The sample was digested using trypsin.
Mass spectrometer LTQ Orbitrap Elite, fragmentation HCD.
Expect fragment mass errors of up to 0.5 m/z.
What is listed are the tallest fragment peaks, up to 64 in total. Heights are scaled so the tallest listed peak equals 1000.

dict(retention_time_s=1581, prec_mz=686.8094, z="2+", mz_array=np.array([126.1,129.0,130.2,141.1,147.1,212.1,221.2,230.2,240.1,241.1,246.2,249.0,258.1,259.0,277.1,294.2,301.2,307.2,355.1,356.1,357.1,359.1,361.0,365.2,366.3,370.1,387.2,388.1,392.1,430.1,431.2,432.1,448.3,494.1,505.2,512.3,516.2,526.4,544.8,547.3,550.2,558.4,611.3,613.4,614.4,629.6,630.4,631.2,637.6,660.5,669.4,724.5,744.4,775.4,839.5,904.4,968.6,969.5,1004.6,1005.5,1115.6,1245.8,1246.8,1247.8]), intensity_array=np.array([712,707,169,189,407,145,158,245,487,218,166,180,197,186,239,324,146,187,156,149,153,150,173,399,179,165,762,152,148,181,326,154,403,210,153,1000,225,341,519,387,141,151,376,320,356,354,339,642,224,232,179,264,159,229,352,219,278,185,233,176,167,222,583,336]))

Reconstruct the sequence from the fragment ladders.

Given a precursor m/z of 686.8094 and a charge of 2+, the neutral mass equals 1371.604 Da.

The y ions, taken from the C-terminus, build up from water plus a proton (19.018):
y1 147.1: +128.1 = K/Q
y2 294.2: +147.1 = perhaps F, or M(+15.99)
y3 365.2: +71.0 = A
y4 512.3: +147.1 = F
y5 611.3: +99.0 = V
y6 724.5: +113.2 = L/I
y7 839.5: +115.0 = D
y8 968.6: +129.1 = E
y9 1115.6: +147.0 = perhaps F, or M(+15.99)
From the last y ion to the intact peptide (MH+): 257.0 = perhaps A + W, or E + K/Q, or R + T (order unknown)

These singly charged ions give only part of the sequence: {257.0}{147.0}EDLVFA{147.1}(K/Q). Leu and Ile weigh the same, so both are written L.

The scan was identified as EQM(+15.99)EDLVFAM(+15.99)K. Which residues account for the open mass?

EQ accounts for the 257.0 gap (calc. 257.101).
M(+15.99) accounts for the 147.0 gap (calc. 147.035).
M(+15.99) accounts for the 147.1 gap (calc. 147.035).
The whole peptide comes to 1371.605 Da, against 1371.604 measured.

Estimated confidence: 99%
Fragment annotation:
512.3: y4
387.2: b3-H2O
631.2: b5-H2O
240.1: b2-H2O
147.1: y1
365.2: y3
611.3: y5
839.5: y7
294.2: y2
968.6: y8
724.5: y6
230.2: a2
277.1: y2-NH3
516.2: b4-H2O
258.1: b2
969.5: y8 isotope
1115.6: y9
744.4: b6-H2O
558.4: y9 2+